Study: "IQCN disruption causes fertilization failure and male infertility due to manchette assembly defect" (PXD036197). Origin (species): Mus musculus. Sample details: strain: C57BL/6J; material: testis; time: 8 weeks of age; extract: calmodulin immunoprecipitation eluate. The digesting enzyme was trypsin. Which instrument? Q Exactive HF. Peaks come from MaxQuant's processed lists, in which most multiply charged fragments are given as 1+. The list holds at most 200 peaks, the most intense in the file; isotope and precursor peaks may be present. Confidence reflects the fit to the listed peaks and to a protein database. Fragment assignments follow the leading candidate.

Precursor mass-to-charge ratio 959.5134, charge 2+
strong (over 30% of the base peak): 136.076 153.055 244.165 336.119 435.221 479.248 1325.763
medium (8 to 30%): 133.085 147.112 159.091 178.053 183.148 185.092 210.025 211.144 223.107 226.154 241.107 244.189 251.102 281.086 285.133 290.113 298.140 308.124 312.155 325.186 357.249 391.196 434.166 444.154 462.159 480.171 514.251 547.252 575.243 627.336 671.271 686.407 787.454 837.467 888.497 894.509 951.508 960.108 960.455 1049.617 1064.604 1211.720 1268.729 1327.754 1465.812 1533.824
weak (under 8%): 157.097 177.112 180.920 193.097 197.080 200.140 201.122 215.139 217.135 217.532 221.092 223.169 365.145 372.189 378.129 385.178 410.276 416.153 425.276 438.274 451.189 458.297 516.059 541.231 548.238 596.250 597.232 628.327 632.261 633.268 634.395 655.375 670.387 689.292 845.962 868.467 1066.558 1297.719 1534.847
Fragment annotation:
244.165	y2
136.076	imm Y
336.119	YGD internal
1325.763	y13
888.497	y8
290.113	b3-H2O
226.154	y2-H2O
325.186	LGGP internal
147.112	y1
462.159	b5-H2O
575.243	b6-H2O
480.171	b5
787.454	y7
357.249	y3
1211.720	y11
308.124	b3
686.407	y6
425.276	PIIT internal
632.261	b7-H2O
458.297	y4
365.145	b4
689.292	b8-H2O
Sequence: GSYGDLGGPIITTQ(deam)VTIPK, probability 98%
Precursor error: +1.4 ppm; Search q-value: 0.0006; Protein: Heterogeneous nuclear ribonucleoprotein K (Hnrnpk, P61979); Taxon: Mus musculus; Order not shown by the fragments: G1-Y3, P9-I11, Q14-V15